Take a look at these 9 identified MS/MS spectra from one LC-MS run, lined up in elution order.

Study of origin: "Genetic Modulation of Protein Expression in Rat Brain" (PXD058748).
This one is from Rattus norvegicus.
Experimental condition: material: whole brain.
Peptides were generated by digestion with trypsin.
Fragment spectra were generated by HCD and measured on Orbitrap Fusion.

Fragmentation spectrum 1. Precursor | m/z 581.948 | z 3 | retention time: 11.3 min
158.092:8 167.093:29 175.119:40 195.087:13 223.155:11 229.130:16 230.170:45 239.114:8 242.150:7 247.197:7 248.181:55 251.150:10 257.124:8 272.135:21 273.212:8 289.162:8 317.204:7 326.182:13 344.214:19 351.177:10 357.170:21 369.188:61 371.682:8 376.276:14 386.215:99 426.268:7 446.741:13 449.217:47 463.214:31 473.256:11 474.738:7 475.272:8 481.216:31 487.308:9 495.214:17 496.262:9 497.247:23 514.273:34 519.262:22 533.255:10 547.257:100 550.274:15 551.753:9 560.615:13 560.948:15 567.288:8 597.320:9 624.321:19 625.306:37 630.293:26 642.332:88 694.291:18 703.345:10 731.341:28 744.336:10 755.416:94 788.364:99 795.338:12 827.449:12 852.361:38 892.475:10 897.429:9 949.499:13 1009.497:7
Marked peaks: 175.119 is y1 +R; 289.162 is y3 +GG; 386.215 is y4 +P; 514.273 is y5 +Q; 642.332 is y6 +Q; 755.416 is y7 +I; 892.475 is y8 +H; 446.741 is y8 2+; 949.499 is y9 +G; 547.257 is b3 +(tmt)-DSD; 694.291 is b4 +M(ox); 795.338 is b5 +T; 852.361 is b6 +G; 495.214 is b7 2+ +H; 551.753 is b8 2+ +I; 158.092 is y1-NH3; 272.135 is y3-NH3; 369.188 is y4-NH3; 497.247 is y5-NH3; 625.306 is y6-NH3; 630.293 is b4-CH4SO; 731.341 is b5-CH4SO; 788.364 is b6-CH4SO; 317.204 is a1; 519.262 is a3; 560.615 is p-CH4SO 3+; 167.093 is internal GH-CO; 195.087 is internal GH; 223.155 is internal HI-CO; 229.130 is internal QQ-CO; 242.150 is internal IQ; 251.150 is internal HI; 257.124 is internal QQ; 230.170 is tag ion; 560.948 is p-CH4SO 3+ 13C
Likeliest peptide: (tmt)-DSDM(ox)TGHIQQPGGR
Certainty: high, 99%
Could also be: none close
PTMs: a TMT 6/10/11-plex tag on the N-terminus and oxidation on M4
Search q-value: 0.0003

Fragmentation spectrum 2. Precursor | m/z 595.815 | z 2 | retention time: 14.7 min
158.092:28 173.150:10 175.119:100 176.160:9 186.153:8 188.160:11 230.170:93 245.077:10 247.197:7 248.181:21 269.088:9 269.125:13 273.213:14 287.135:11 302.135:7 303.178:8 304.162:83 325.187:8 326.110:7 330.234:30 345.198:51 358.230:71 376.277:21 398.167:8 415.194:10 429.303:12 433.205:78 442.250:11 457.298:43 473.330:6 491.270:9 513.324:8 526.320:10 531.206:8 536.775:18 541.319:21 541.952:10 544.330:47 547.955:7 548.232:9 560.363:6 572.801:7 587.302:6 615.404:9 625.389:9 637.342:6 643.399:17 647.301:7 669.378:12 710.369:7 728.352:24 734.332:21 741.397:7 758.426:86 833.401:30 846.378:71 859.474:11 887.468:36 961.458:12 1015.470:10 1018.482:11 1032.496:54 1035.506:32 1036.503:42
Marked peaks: 175.119 is y1 +R; 304.162 is y2 +E; 433.205 is y3 +E; 548.232 is y4 +D; 647.301 is y5 +V; 734.332 is y6 +S; 833.401 is y7 +V; 358.230 is b1 +(tmt)-Q; 457.298 is b2 +V; 544.330 is b3 +S; 643.399 is b4 +V; 758.426 is b5 +D; 887.468 is b6 +E; 158.092 is y1-NH3; 287.135 is y2-NH3; 415.194 is y3-H2O; 531.206 is y4-NH3; 526.320 is b3-H2O; 625.389 is b4-H2O; 741.397 is b5-NH3; 330.234 is a1; 429.303 is a2; 615.404 is a4; 859.474 is a6; 587.302 is p-NH3 2+; 245.077 is internal DE; 302.135 is internal SVD; 230.170 is tag ion
Likeliest peptide: (tmt)-QVSVDEER
Certainty: high, 99%
Could also be: none close
PTMs: a TMT 6/10/11-plex tag on the N-terminus
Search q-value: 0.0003

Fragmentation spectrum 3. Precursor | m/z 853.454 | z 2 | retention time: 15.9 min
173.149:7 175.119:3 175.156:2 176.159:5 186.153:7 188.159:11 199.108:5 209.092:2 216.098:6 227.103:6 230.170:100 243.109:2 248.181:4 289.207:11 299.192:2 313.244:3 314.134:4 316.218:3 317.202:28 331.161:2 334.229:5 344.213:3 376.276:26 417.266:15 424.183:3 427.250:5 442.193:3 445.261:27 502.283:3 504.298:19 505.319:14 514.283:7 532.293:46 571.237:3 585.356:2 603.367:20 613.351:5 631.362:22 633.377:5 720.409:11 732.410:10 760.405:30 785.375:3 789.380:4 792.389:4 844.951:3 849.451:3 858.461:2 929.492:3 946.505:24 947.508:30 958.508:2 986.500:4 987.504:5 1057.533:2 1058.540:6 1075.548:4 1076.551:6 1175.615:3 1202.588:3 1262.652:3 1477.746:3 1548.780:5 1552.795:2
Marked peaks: 376.276 is y1 +K(tmt); 505.319 is y2 +E; 633.377 is y3 +Q; 720.409 is y4 +S; 849.451 is y5 +E; 946.505 is y6 +P; 1075.548 is y7 +E; 317.202 is b1 +(tmt)-S; 445.261 is b2 +Q; 532.293 is b3 +S; 631.362 is b4 +V; 760.405 is b5 +E; 986.500 is b7 +PE; 1057.533 is y7-H2O; 427.250 is b2-H2O; 514.283 is b3-H2O; 613.351 is b4-H2O; 289.207 is a1; 417.266 is a2; 504.298 is a3; 603.367 is a4; 732.410 is a5; 958.508 is a7; 199.108 is internal EP-CO; 209.092 is internal EP-H2O; 216.098 is internal QS; 227.103 is internal EP; 314.134 is internal PES; 442.193 is internal PESQ; 571.237 is internal PESQE; 230.170 is tag ion; 987.504 is b7 13C
Likeliest peptide: (tmt)-SQSVEPESQEK(tmt)
Certainty: high, 99%
Could also be: none close
PTMs: a TMT 6/10/11-plex tag on the N-terminus and a TMT 6/10/11-plex tag on K11
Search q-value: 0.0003

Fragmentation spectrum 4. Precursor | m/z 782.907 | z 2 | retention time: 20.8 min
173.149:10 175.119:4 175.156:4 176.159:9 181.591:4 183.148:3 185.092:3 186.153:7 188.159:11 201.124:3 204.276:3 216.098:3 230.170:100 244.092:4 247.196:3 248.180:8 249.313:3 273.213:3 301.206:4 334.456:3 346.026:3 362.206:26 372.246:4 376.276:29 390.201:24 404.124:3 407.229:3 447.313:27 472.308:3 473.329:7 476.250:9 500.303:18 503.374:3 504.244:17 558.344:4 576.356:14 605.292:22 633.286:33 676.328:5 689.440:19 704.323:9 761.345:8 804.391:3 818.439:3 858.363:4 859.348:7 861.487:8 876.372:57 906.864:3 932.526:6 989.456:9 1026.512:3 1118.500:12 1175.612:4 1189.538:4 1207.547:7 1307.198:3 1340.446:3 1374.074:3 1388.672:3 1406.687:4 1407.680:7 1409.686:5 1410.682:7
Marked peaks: 376.276 is y1 +K(tmt); 447.313 is y2 +A; 576.356 is y3 +E; 689.440 is y4 +I; 861.487 is y6 +GD; 932.526 is y7 +A; 1175.612 is y9 +NE; 390.201 is b1 +(tmt)-C(cam); 504.244 is b2 +N; 633.286 is b3 +E; 704.323 is b4 +A; 761.345 is b5 +G; 876.372 is b6 +D; 989.456 is b7 +I; 1118.500 is b8 +E; 1189.538 is b9 +A; 558.344 is y3-H2O; 858.363 is b6-H2O; 859.348 is b6-NH3; 362.206 is a1; 476.250 is a2; 605.292 is a3; 676.328 is a4; 216.098 is internal NE-CO; 244.092 is internal NE; 230.170 is tag ion
Likeliest peptide: (tmt)-C(cam)NEAGDIEAK(tmt)
Certainty: high, 99%
Could also be: none close
PTMs: a TMT 6/10/11-plex tag on the N-terminus, carbamidomethylation on C1 and a TMT 6/10/11-plex tag on K10
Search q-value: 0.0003

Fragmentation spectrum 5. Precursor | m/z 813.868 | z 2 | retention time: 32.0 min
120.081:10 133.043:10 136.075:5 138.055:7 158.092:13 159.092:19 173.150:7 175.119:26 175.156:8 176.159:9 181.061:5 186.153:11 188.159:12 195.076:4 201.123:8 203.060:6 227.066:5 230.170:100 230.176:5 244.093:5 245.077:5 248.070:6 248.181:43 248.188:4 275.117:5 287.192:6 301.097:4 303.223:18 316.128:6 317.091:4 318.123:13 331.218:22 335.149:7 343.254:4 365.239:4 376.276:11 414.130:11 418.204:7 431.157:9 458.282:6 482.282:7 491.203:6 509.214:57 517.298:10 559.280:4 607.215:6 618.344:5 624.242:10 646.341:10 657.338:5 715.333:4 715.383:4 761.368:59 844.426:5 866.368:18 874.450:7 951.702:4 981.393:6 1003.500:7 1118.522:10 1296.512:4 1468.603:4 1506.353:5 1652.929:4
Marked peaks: 175.119 is y1 +R; 335.149 is y2 +C(cam); 509.214 is y4 +SS; 624.242 is y5 +D; 866.368 is y7 +IE; 981.393 is y8 +D; 491.203 is y8 2+; 1296.512 is y10 +WE; 331.218 is b1 +(tmt)-T; 517.298 is b2 +W; 646.341 is b3 +E; 761.368 is b4 +D; 874.450 is b5 +I; 1003.500 is b6 +E; 1118.522 is b7 +D; 158.092 is y1-NH3; 318.123 is y2-NH3; 607.215 is y5-NH3; 303.223 is a1; 618.344 is a3; 227.066 is internal ED-H2O; 245.077 is internal ED; 248.070 is internal SC(cam); 316.128 is internal WE; 431.157 is internal WED; 133.043 is C(cam) immonium; 159.092 is W immonium; 230.170 is tag ion
Likeliest peptide: (tmt)-TWEDIEDSSC(cam)R
Certainty: high, 99%
Could also be: none close
PTMs: a TMT 6/10/11-plex tag on the N-terminus and carbamidomethylation on C10
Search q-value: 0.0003

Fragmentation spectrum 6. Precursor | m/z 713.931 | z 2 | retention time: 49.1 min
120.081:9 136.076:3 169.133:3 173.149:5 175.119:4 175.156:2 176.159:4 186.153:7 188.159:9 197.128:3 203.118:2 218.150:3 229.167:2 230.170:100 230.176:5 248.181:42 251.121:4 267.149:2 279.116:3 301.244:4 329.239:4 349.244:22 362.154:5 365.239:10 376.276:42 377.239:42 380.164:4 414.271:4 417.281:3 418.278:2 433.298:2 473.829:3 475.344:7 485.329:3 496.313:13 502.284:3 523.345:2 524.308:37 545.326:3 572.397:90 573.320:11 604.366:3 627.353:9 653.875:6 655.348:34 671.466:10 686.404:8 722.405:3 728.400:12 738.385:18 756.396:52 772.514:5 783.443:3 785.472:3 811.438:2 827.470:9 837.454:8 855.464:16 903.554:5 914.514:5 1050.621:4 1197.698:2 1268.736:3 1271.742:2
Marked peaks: 376.276 is y1 +K(tmt); 475.344 is y2 +V; 572.397 is y3 +P; 671.466 is y4 +V; 772.514 is y5 +T; 903.554 is y6 +M; 1050.621 is y7 +F; 377.239 is b1 +(tmt)-F; 524.308 is b2 +F; 655.348 is b3 +M; 756.396 is b4 +T; 855.464 is b5 +V; 738.385 is b4-H2O; 837.454 is b5-H2O; 349.244 is a1; 496.313 is a2; 627.353 is a3; 728.400 is a4; 827.470 is a5; 169.133 is internal VP-CO; 197.128 is internal VP; 251.121 is internal FM-CO; 279.116 is internal FM; 362.154 is internal FMT-H2O; 380.164 is internal FMT; 120.081 is F immonium; 230.170 is tag ion
Likeliest peptide: (tmt)-FFMTVPVK(tmt)
Certainty: high, 99%
Could also be: none close
PTMs: a TMT 6/10/11-plex tag on the N-terminus and a TMT 6/10/11-plex tag on K8
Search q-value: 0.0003

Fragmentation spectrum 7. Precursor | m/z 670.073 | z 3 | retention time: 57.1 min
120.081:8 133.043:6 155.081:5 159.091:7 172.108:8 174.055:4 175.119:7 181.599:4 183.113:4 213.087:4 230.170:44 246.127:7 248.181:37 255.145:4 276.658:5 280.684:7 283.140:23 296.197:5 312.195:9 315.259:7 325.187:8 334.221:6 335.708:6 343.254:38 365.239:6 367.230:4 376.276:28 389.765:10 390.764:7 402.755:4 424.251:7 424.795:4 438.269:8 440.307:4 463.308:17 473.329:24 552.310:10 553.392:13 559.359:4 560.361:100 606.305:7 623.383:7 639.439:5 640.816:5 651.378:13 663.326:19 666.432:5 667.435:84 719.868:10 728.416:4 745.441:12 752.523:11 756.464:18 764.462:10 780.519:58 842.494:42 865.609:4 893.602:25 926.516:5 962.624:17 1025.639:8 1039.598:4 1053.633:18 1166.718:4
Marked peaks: 376.276 is y1 +K(tmt); 463.308 is y2 +S; 560.361 is y3 +P; 280.684 is y3 2+; 745.441 is y5 +GQ; 842.494 is y6 +P; 728.416 is y11 2+; 343.254 is b1 +(tmt)-L; 440.307 is b2 +P; 553.392 is b3 +L; 667.435 is b4 +N; 780.519 is b5 +L; 893.602 is b6 +I; 1053.633 is b7 +C(cam); 1166.718 is b8 +L; 335.708 is y4-H2O 2+; 315.259 is a1; 639.439 is a4; 752.523 is a5; 865.609 is a6; 1025.639 is a7; 155.081 is internal PG; 283.140 is internal PGQ; 325.187 is internal PLN; 438.269 is internal PLNL; 133.043 is C(cam) immonium; 230.170 is tag ion
Likeliest peptide: (tmt)-LPLNLIC(cam)LPGQPSK(tmt)
Certainty: high, 99%
Could also be: none close
PTMs: a TMT 6/10/11-plex tag on the N-terminus, carbamidomethylation on C7 and a TMT 6/10/11-plex tag on K14
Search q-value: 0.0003

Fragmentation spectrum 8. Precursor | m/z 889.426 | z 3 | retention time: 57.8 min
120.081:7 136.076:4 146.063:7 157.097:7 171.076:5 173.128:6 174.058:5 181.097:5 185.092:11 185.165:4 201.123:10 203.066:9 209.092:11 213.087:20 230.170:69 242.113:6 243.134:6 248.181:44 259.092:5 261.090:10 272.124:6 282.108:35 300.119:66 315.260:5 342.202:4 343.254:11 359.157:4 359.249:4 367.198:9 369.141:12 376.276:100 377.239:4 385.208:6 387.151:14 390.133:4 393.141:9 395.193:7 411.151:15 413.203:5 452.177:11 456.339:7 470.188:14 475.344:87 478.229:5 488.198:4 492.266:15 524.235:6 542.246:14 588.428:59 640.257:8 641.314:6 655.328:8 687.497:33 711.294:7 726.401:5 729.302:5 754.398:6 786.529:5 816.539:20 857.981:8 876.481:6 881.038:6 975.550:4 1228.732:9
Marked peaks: 376.276 is y1 +K(tmt); 475.344 is y2 +V; 588.428 is y3 +L; 687.497 is y4 +V; 816.539 is y5 +E; 1228.732 is y9; 174.058 is b1 +(ac)-M; 359.249 is y1-NH3; 146.063 is a1; 282.108 is internal PSD-H2O; 300.119 is internal PSD; 342.202 is internal LEV; 387.151 is internal PSDS; 390.133 is internal MEE; 413.203 is internal PDSL; 488.198 is internal PSDST; 542.246 is internal PDSLE; 641.314 is internal PDSLEV; 230.170 is tag ion
Likeliest peptide: (ac)-MEPSDSTSTAMEEPDSLEVLVK(tmt)
Certainty: fairly high, 90%
Could also be: none close
PTMs: acetylation on the N-terminus and a TMT 6/10/11-plex tag on K22
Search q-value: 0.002

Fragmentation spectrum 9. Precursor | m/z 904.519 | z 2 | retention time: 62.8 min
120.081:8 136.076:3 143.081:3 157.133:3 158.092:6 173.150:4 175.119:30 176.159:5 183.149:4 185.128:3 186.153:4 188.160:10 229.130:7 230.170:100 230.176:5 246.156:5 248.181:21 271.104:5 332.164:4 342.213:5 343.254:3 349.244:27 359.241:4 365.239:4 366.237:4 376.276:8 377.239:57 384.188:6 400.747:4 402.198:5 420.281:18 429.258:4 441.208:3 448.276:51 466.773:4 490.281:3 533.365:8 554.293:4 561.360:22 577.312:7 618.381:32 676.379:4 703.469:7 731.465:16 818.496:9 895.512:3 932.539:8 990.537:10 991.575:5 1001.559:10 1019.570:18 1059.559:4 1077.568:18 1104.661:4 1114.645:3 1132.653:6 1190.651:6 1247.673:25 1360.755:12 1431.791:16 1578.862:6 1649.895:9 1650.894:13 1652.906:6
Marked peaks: 175.119 is y1 +R; 246.156 is y2 +A; 359.241 is y3 +L; 490.281 is y4 +M; 577.312 is y5 +S; 676.379 is y6 +V; 990.537 is y10; 1077.568 is y11 +S; 1190.651 is y12 +L; 1247.673 is y13 +G; 1360.755 is y14 +L; 1431.791 is y15 +A; 377.239 is b1 +(tmt)-F; 448.276 is b2 +A; 561.360 is b3 +L; 618.381 is b4 +G; 731.465 is b5 +L; 818.496 is b6 +S; 932.539 is b8 +GG; 1019.570 is b9 +S; 1132.653 is b10 +L; 158.092 is y1-NH3; 229.130 is y2-NH3; 342.213 is y3-NH3; 1059.559 is y11-H2O; 1001.559 is b9-H2O; 1114.645 is b10-H2O; 349.244 is a1; 420.281 is a2; 533.365 is a3; 703.469 is a5; 991.575 is a9; 1104.661 is a10; 895.512 is p-H2O 2+; 157.133 is internal AL-CO; 185.128 is internal AL; 332.164 is internal SML; 120.081 is F immonium; 230.170 is tag ion
Likeliest peptide: (tmt)-FALGLSGGSLVSMLAR
Certainty: high, 99%
Could also be: none close
PTMs: a TMT 6/10/11-plex tag on the N-terminus
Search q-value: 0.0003